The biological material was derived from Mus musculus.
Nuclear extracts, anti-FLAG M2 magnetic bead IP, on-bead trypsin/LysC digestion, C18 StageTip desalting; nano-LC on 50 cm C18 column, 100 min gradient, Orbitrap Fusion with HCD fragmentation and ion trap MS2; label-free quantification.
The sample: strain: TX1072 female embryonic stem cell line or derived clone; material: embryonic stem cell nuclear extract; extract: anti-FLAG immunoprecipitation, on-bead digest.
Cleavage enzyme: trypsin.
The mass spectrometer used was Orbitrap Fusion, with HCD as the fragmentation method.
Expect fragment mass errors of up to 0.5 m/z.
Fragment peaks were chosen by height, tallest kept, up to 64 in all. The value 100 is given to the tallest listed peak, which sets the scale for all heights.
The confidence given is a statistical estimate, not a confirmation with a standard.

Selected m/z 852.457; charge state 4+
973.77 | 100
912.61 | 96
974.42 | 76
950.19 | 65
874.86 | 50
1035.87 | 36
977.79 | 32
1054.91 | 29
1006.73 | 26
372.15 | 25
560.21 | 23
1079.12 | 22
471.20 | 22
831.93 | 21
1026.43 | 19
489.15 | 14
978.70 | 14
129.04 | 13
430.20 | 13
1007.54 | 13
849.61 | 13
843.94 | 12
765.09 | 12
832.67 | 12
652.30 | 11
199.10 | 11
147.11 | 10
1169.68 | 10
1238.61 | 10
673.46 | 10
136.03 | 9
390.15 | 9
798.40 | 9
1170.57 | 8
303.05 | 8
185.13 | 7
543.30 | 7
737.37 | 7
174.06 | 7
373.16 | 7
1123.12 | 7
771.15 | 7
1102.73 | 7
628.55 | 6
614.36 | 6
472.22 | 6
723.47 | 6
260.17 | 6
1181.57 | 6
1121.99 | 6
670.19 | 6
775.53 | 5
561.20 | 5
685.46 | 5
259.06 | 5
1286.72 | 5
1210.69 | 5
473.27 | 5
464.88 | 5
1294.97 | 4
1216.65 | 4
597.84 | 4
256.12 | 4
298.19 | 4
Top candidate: [+42.0106]-MESVALLQRPSQAPSASALASESARPLADGLIK [0.99]
Modifications: acetylation on the N-terminus; Elemental formula: C146H248N42O49S; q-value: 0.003; Protein match: NUAK family SNF1-like kinase 2 (Nuak2, Q8BZN4); Organism: Mus musculus
Peak annotations:
973.77 | 100 <y29^3>
912.61 | 96 <y27^3>
974.42 | 76 <none>
950.19 | 65 <y28^3>
874.86 | 50 <y26^3>
1035.87 | 36 <y31^3>
977.79 | 32 <y20^2>
1054.91 | 29 <none>
1006.73 | 26 <none>
372.15 | 25 <b3-H2O>
560.21 | 23 <b5>
1079.12 | 22 <none>
471.20 | 22 <b4-H2O>
831.93 | 21 <y25^3>
1026.43 | 19 <b20^2>
489.15 | 14 <b4>
978.70 | 14 <none>
129.04 | 13 <y1-H2O>
430.20 | 13 <y4>
1007.54 | 13 <none>
849.61 | 13 <none>
843.94 | 12 <none>
765.09 | 12 <none>
832.67 | 12 <none>
652.30 | 11 <y20^3>
199.10 | 11 <none>
147.11 | 10 <y1>
1169.68 | 10 <none>
1238.61 | 10 <y25-NH3^2 or y25-H2O^2>
673.46 | 10 <b6>
136.03 | 9 <none>
390.15 | 9 <b3>
798.40 | 9 <none>
1170.57 | 8 <none>
303.05 | 8 <b2>
185.13 | 7 <none>
543.30 | 7 <none>
737.37 | 7 <none>
174.06 | 7 <b1>
373.16 | 7 <none>
1123.12 | 7 <none>
771.15 | 7 <y15^2>
1102.73 | 7 <none>
628.55 | 6 <none>
614.36 | 6 <none>
472.22 | 6 <b4-H2O M+1>
723.47 | 6 <none>
260.17 | 6 <y2>
1181.57 | 6 <none>
1121.99 | 6 <none>
670.19 | 6 <none>
775.53 | 5 <none>
561.20 | 5 <b5 M+1>
685.46 | 5 <none>
259.06 | 5 <none>
1286.72 | 5 <none>
1210.69 | 5 <none>
473.27 | 5 <none>
464.88 | 5 <none>
1294.97 | 4 <none>
1216.65 | 4 <none>
597.84 | 4 <none>
256.12 | 4 <none>
298.19 | 4 <none>